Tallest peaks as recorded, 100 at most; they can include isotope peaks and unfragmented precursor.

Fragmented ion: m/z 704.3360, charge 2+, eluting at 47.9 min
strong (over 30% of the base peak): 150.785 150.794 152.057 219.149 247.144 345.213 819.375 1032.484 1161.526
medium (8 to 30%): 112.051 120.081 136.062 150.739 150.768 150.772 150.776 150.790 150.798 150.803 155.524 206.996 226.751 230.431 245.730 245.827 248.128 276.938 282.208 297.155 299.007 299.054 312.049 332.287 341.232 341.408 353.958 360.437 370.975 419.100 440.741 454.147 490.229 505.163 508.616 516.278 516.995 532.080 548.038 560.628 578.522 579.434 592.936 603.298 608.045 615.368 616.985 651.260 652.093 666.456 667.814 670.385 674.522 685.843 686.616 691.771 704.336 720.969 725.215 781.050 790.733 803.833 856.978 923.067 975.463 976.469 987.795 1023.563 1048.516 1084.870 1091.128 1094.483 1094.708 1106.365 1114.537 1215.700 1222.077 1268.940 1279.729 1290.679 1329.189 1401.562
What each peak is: 345.213 (y3 +PTK), 603.298 (y5 +EE), 819.375 (y7 +TD), 975.463 (y9 +GV), 1032.484 (y10 +G), 1161.526 (y11 +E), 247.144 (b2 +VF), 490.229 (b5 +EGG), 219.149 (a2), 704.336 (prec++), 120.081 (Imm-F), 976.469 (y9 isotope)
Match: VFEGGVTDEEPTK (high, 99%)
Modifications: none
Chemical formula: C61H94N14O24
Calculated mass: 1406.6565 Da
Precursor mass error: +0.6 ppm
Explained intensity: 25%
Bond coverage: 7 of 12
Source protein: leucine--tRNA ligase (CHLRE_13g578451v5, A0A2K3D070)
Residues: 792-804
Organism: Chlamydomonas reinhardtii
Stretches of unproven order: V1-F2, T7-D8, P11-K13

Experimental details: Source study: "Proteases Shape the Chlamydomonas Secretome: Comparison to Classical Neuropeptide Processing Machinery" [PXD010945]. The sample is from Chlamydomonas reinhardtii. Sample conditions: material: soluble secretome of mating gametes; extract: SDS-PAGE gel slice, tryptic digest. The enzyme used for digestion was trypsin. Recorded on Orbitrap Fusion.